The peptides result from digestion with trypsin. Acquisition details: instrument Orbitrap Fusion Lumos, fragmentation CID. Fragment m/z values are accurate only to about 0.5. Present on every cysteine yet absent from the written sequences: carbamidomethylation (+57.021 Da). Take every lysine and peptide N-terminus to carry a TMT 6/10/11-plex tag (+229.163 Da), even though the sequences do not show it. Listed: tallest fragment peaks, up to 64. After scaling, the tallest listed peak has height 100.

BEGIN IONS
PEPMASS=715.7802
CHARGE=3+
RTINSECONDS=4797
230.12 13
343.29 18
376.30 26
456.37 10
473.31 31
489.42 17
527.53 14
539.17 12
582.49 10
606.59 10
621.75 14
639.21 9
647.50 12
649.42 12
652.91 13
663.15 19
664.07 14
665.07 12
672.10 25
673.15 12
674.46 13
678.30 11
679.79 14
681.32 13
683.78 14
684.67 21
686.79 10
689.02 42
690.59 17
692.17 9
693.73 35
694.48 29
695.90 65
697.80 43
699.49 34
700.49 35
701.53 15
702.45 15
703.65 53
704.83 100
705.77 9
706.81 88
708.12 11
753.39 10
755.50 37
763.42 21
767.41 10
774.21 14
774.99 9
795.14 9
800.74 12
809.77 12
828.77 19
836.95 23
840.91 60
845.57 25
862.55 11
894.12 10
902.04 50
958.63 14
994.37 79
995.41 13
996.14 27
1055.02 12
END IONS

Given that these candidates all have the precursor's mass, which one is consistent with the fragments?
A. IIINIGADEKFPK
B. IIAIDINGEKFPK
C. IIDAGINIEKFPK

Choose B, IIAIDINGEKFPK.

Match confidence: very strong, 99%
Fragment assignments:
y1 376.30
y2 473.31
y4²⁺ 489.42
y6²⁺ 582.49
y8²⁺ 695.90
y9²⁺ 753.39
y11²⁺ 845.57
y12²⁺ 902.04
b1 343.29
b2 456.37
b3 527.53
b5 755.50
b10²⁺ 763.42